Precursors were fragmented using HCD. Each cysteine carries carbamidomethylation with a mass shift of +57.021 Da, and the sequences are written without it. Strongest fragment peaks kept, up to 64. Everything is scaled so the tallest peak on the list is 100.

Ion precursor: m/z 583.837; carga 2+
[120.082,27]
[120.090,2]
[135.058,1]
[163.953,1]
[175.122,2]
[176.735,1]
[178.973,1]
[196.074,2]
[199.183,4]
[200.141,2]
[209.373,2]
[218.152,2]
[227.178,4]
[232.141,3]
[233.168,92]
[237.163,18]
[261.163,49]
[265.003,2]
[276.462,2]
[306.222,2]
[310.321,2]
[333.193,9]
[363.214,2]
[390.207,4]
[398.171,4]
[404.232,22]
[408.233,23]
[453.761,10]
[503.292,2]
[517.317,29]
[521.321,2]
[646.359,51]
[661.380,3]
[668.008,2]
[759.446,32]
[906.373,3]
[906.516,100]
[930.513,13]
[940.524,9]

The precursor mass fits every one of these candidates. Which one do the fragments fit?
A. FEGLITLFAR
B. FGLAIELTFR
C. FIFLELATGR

C
Number of matched b and y ions: 1 for A, 1 for B and 12 for C.

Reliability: 0.99
Marked peaks:
m/z 906.516: y8
m/z 233.168: a2
m/z 646.359: y6
m/z 261.163: b2
m/z 759.446: y7
m/z 517.317: y5
m/z 120.082: immonium F
m/z 408.233: b3
m/z 404.232: y4
m/z 453.761: y8(2+)
m/z 333.193: y3
m/z 390.207: int FLE
m/z 232.141: y2
m/z 521.321: b4
m/z 503.292: int IFLE
m/z 175.122: y1